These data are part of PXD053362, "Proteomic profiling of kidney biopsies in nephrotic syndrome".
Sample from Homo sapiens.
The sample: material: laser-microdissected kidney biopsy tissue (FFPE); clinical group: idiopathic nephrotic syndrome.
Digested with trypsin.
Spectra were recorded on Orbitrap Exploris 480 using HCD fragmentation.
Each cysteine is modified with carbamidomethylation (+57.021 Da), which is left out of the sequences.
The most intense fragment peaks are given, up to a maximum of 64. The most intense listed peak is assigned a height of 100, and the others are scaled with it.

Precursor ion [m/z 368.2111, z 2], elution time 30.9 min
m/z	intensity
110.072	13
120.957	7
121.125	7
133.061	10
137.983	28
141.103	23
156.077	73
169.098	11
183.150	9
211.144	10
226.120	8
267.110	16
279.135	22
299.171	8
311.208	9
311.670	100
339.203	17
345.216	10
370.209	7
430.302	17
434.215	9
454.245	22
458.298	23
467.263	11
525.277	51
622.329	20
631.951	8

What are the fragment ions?
* 156.077 = y1
* 454.245 = y4
* 525.277 = y5
* 622.329 = y6
* 311.670 = y6^2+
* 211.144 = b2
* 339.203 = b4
* 267.110 = y2-17
* 183.150 = a2
* 311.208 = a4
* 141.103 = int. PA-28
* 169.098 = int. PA
* 226.120 = int. PAG
* 299.171 = int. GLQ
* 370.209 = int. AGLQ
* 467.263 = int. PAGLQ
* 110.072 = imm(H)

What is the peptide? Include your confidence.
* LPAGLQH - 99%

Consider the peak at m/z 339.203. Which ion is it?
At m/z 339.203: b4, corresponding to the first 4 residues (LPAG), charge 1+.

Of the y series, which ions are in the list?
y1, y4, y5 and y6.

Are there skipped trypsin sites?
Missed sites: 0.